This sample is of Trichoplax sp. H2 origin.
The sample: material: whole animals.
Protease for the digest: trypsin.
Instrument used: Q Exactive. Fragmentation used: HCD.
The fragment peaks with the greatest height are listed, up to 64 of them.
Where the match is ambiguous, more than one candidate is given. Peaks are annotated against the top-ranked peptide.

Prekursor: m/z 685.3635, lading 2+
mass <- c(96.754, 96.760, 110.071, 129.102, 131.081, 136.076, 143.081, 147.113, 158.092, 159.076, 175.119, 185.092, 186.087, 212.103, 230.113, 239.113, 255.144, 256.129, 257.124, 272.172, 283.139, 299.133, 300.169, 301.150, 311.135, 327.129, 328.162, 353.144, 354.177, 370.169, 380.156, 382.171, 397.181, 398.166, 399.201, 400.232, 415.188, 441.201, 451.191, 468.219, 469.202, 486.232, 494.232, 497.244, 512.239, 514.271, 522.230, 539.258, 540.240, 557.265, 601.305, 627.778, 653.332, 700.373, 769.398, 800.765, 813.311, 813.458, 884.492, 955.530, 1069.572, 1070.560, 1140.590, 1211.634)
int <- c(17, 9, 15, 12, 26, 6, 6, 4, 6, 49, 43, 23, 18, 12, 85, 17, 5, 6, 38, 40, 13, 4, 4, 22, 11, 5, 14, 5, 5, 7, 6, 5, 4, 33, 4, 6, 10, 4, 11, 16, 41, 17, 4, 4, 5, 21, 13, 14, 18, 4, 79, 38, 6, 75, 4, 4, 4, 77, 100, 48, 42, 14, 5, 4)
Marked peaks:
175.119: y1
272.172: y2
400.232: y3
514.271: y4
601.305: y5
700.373: y6
813.458: y7
884.492: y8
955.530: y9
1069.572: y10
1211.634: y12
159.076: b2
230.113: b3
301.150: b4
415.188: b5
486.232: b6
557.265: b7
158.092: y1-NH3
255.144: y2-NH3
497.244: y4-NH3
212.103: b3-H2O
283.139: b4-H2O
397.181: b5-H2O
398.166: b5-NH3
468.219: b6-H2O
469.202: b6-NH3
539.258: b7-H2O
540.240: b7-NH3
653.332: b8-NH3
131.081: a2
143.081: int AA
186.087: int AN
257.124: int AAN
328.162: int AAAN
Peptide call: SAAANAALVSNQPR (high)
Mods: none; Formula: C56H96N20O20; Monoisotopic mass: 1368.7110 Da; Error: +1.1 ppm; Intensity explained: 78%; Bond coverage: 12 of 13; Neutral mass: 1368.712 Da; Order not fixed by the main ion series: S1-A2